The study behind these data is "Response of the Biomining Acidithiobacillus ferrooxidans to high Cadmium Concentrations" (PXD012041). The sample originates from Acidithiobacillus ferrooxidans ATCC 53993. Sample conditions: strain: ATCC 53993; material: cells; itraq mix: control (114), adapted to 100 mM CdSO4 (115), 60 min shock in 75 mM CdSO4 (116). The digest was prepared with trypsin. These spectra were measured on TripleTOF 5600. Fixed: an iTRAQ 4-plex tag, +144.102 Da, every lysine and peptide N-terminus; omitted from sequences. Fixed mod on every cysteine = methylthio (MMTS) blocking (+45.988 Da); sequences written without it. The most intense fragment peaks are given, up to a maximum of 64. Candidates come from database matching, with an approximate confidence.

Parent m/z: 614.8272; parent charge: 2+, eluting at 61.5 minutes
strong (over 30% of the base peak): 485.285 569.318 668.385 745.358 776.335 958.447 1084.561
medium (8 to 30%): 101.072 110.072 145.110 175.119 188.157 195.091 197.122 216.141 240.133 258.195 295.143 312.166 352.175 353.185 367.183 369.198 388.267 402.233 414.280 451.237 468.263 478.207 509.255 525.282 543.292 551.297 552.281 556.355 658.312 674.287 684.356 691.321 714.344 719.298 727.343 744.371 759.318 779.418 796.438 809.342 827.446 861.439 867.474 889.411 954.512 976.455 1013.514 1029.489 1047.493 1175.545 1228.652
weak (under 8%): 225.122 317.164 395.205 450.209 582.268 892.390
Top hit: AWLNDPAAAR - 99%
Precursor mass error: -6.8 ppm
Share of listed intensity explained: 26%
Bond coverage: 5 of 9
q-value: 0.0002
Protein match: 3-deoxy-D-manno-octulosonic acid transferase (DN052_09720, A0A2W1K1Z9)
Location: 165-174
Species: Acidithiobacillus ferrooxidans
Residues the ladder does not order: N4-D5, P6-A9
Identified fragments:
y5: 485.285
y5-NH3: 468.263
p: 1228.652
y1: 175.119
y9: 1013.514
y8: 827.446
b5: 744.371
b2: 402.233
cleaved tag: 145.110
y7: 714.344
internal PAA: 240.133
b5-NH3: 727.343